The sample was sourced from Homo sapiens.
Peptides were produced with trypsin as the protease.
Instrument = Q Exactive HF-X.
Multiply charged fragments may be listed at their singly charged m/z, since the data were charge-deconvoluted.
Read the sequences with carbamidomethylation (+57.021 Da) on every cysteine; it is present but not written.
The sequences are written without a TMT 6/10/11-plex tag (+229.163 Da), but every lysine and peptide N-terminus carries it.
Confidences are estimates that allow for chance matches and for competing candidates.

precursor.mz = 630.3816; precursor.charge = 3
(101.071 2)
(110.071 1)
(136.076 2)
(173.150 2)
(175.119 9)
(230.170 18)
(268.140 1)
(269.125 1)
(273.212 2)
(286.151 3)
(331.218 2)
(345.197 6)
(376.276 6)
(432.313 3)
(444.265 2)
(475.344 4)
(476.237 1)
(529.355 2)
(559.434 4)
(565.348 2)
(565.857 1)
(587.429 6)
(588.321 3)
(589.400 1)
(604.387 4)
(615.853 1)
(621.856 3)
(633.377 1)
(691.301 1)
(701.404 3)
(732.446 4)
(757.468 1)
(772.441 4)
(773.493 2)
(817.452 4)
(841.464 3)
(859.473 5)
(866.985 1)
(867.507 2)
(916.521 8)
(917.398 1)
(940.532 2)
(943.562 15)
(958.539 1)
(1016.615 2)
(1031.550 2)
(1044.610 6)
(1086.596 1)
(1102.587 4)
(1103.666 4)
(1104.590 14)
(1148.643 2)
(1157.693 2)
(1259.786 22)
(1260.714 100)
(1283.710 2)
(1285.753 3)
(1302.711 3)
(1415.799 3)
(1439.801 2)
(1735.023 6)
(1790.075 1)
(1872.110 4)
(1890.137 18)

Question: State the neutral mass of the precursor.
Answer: That works out to 1888.123 Da: (m/z − 1.00728) × 3.

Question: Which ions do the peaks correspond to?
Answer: 376.276: y1 +K, 475.344: y2 +V, 604.387: y3 +E, 732.446: y4 +Q, 1148.643: y8, 1302.711: y10 +PG, 587.429: b1 +K, 943.562: b5, 1044.610: b6 +T, 1157.693: b7 +L, 1285.753: b8 +Q, 559.434: a1, 1016.615: a6, 101.071: immonium Q, 230.170: whole tag

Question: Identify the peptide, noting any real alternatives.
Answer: KPGSDTLQEVK, firm

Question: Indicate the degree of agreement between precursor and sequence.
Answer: Referenced to the computed m/z of 630.3819, the error is -0.4 ppm.

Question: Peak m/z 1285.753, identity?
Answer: Identity of m/z 1285.753: b8 - the first 8 residues (KPGSDTLQ), charge 1+.